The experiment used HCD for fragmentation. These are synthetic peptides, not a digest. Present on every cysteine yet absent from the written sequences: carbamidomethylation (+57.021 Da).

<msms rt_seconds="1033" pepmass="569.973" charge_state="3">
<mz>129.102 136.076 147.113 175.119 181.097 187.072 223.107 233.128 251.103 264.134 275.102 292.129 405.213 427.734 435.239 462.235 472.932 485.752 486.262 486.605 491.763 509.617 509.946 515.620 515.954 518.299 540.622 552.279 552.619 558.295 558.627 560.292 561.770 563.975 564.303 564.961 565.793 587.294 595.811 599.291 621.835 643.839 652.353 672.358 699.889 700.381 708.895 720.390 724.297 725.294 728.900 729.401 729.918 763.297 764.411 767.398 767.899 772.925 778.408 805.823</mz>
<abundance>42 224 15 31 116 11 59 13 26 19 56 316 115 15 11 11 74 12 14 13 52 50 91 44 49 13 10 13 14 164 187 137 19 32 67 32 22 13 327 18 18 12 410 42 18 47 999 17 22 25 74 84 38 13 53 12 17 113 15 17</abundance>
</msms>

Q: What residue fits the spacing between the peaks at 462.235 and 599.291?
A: gap=137.056; residue=histidine (H); residue mass=137.059

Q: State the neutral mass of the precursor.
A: Multiplying (m/z − 1.00728) by 3 gives a neutral mass of 1706.897 Da.

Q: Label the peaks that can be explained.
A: 175.119 is y1, 181.097 is y3++, 462.235 is y4, 599.291 is y5, 491.763 is y8++, 560.292 is y9++, 595.811 is y10++, 652.353 is y11++, 435.239 is y11+++, 708.895 is y12++, 472.932 is y12+++, 772.925 is y13++, 515.620 is y13+++, 292.129 is b2, 405.213 is b3, 518.299 is b4, 427.734 is b7++, 767.398 is b13++, 223.107 is y4-NH3++, 587.294 is y10-NH3++, 643.839 is y11-NH3++, 699.889 is y12-H2O++, 700.381 is y12-NH3++, 764.411 is y13-NH3++, 275.102 is b2-NH3, 264.134 is a2, 563.975 is prec-H2O+++, 564.303 is prec-NH3+++, 187.072 is int. GE, 136.076 is imm(Y), 515.954 is y13+++ iso1, 767.899 is b13++ iso1

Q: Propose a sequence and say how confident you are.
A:
- YQLIAHQRVHTGER, probability 0.99